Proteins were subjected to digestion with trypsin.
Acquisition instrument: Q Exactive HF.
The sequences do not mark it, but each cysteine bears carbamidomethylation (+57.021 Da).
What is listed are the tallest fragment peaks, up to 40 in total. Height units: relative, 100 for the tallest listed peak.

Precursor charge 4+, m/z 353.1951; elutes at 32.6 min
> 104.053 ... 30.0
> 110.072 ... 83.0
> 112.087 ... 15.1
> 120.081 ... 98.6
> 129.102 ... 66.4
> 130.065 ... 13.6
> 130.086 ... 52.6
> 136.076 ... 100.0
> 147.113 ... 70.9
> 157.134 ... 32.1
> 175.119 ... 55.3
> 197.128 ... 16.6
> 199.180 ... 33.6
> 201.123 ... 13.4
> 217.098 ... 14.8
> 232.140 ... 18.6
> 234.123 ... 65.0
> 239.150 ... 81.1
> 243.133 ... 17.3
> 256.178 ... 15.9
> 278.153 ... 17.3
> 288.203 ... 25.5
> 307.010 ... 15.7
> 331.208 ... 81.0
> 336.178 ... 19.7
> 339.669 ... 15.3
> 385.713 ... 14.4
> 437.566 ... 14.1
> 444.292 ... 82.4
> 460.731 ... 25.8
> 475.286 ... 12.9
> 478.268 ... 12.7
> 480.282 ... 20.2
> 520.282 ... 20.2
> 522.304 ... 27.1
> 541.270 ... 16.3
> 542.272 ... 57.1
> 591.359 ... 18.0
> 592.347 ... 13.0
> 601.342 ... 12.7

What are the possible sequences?
1) VRPDTAHIELMK 99%

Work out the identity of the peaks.
imm. M (104.053), imm. H (110.072), imm. R-NH3 (112.087), b2-NH3++ (120.081), y1-H2O (129.102), y1-NH3 (130.086), y1 (147.113), b2-NH3 (239.150), b2 (256.178), y2 (278.153), y6++ (385.713), y11+++ (437.566), y4 (520.282)